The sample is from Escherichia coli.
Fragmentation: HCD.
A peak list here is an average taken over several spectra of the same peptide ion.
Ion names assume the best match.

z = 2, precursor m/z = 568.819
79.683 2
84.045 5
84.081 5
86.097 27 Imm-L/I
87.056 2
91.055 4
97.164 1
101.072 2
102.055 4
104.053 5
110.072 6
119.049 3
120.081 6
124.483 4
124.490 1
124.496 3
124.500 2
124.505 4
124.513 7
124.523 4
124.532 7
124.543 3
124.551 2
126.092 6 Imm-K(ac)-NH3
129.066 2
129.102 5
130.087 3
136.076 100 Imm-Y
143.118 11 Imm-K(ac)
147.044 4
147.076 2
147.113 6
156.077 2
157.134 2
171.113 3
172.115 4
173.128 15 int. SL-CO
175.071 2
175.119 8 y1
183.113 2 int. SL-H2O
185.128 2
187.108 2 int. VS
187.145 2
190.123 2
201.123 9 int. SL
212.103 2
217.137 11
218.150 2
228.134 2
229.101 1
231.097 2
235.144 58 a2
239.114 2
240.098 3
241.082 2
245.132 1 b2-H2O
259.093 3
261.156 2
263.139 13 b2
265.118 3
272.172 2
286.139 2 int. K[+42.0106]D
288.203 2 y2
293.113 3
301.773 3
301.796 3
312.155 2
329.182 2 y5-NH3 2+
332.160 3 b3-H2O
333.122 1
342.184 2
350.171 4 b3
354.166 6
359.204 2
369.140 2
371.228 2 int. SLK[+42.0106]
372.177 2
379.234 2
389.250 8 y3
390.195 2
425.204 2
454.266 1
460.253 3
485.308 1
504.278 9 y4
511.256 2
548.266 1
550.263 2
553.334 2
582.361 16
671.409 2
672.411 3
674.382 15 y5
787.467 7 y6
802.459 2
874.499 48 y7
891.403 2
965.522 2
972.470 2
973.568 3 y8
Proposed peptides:
* YVSLK[+42.0106]DTIR | secure, 99%
Formula: C51H85N13O16; Intensity explained: 60%; Bonds covered: 8 of 8; Stretches of unproven order: none